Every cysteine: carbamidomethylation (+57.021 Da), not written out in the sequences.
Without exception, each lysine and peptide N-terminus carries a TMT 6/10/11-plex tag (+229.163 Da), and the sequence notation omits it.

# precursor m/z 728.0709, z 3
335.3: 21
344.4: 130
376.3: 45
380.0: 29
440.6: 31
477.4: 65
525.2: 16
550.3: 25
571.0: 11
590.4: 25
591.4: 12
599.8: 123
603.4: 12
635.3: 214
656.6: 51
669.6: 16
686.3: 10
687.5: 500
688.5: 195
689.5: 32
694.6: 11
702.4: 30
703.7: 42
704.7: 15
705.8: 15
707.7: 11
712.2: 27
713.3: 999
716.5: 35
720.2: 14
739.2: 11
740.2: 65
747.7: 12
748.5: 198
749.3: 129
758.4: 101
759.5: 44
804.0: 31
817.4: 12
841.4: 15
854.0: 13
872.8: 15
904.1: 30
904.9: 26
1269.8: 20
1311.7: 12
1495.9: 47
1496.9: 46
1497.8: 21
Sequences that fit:
  PIYVDCYGNLAPLTK: 99%
Modified residues: only the fixed ones
Chemical formula: C95[13C]8H162N20[15N]2O27S
Precursor mass error: -0.0 ppm
Explained intensity: 71%
Protein: Ankyrin-3 (ANK3, Q12955)
Protein's organism: Homo sapiens
Observed mass: 2181.191 Da
Order not fixed by the main ion series: P1-V4, D5-N9
Fragment annotation: y4^2 (344.4); y1 (376.3); y5^2 (380.0); y2 (477.4); y3 (590.4); y3+i (591.4); b9^2 (656.6); y4 (687.5); y4+i (688.5); b4 (702.4); b10^2 (713.3); b11^2 (748.5); y5 (758.4); y5+i (759.5); b14^2 (904.1); b9 (1311.7); b11 (1495.9); b11+i (1496.9)

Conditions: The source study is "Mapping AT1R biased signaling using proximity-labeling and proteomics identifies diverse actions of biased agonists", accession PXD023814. Organism: Homo sapiens. Sample details: material: cells (streptavidin-enriched proximity-labeled proteins); genotype: doxycycline-inducible AT1R-APEX overexpression; extract: biotin-streptavidin enrichment; method: TMT multiplexed labeling, Orbitrap. Enzyme: trypsin. For these spectra the fragmentation method was CID. MS2 resolution: low (0.5 m/z tolerance).